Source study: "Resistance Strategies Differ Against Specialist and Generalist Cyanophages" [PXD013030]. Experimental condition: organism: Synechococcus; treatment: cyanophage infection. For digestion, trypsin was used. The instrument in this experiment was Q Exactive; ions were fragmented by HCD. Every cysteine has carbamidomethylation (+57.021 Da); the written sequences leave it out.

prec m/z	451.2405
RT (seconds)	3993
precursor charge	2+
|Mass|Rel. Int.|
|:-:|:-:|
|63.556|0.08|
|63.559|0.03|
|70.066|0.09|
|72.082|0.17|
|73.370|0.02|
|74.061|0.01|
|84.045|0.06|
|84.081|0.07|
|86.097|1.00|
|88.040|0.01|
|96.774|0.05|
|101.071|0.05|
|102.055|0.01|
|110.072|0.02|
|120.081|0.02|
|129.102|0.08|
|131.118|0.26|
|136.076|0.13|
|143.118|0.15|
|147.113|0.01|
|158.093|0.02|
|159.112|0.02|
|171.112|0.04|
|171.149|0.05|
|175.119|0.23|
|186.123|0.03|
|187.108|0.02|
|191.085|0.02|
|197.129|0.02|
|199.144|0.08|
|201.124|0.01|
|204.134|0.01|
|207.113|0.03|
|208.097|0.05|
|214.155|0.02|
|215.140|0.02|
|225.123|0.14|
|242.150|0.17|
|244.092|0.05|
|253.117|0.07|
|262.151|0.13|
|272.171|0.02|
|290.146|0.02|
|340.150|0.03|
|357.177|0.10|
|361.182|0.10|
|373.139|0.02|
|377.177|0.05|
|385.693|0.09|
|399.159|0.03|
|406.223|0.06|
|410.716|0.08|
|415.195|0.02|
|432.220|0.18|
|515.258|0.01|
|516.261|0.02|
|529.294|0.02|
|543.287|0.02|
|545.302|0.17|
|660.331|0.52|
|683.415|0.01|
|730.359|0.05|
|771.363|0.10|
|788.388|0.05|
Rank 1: LQDLAADR, 99%
Mods: none | Chemical formula: C37H64N12O14 | Intensity explained: 59% | Bonds covered: 7 of 7 | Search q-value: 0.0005 | Order not fixed by the main ion series: none
Ions assigned:
m/z 175.119: y1
m/z 290.146: y2
m/z 361.182: y3
m/z 432.220: y4
m/z 545.302: y5
m/z 660.331: y6
m/z 788.388: y7
m/z 242.150: b2
m/z 357.177: b3
m/z 158.093: y1-NH3
m/z 415.195: y4-NH3
m/z 771.363: y7-NH3
m/z 385.693: y7-H2O++
m/z 225.123: b2-NH3
m/z 340.150: b3-NH3
m/z 214.155: a2
m/z 244.092: internal QD
m/z 84.045: Imm-Q-NH3
m/z 86.097: Imm-L/I
m/z 88.040: Imm-D
m/z 101.071: Imm-Q